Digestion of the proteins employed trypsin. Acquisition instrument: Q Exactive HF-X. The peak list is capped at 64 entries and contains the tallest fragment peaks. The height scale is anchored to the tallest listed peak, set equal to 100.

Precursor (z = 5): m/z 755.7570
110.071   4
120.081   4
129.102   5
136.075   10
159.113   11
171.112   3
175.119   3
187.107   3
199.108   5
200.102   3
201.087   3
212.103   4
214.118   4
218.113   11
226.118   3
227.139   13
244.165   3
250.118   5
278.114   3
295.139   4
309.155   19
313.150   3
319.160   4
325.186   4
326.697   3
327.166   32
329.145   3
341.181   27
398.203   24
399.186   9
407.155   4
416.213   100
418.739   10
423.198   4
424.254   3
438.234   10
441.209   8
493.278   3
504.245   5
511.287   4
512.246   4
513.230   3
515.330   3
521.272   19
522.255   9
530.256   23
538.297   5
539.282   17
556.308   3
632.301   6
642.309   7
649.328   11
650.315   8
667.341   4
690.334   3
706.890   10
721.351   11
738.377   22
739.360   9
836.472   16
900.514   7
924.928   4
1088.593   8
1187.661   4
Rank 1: NYELLCGDNTRKSVDNYQECYLAM[Oxidation]VPSHAVVAR - toss-up, 60%
Measured neutral mass: 3773.749 Da
Labelled peaks:
175.119 → y1
515.330 → y5
326.697 → y6++
836.472 → y8
418.739 → y8++
278.114 → b2
407.155 → b3
250.118 → a2
110.071 → immonium H
136.075 → immonium Y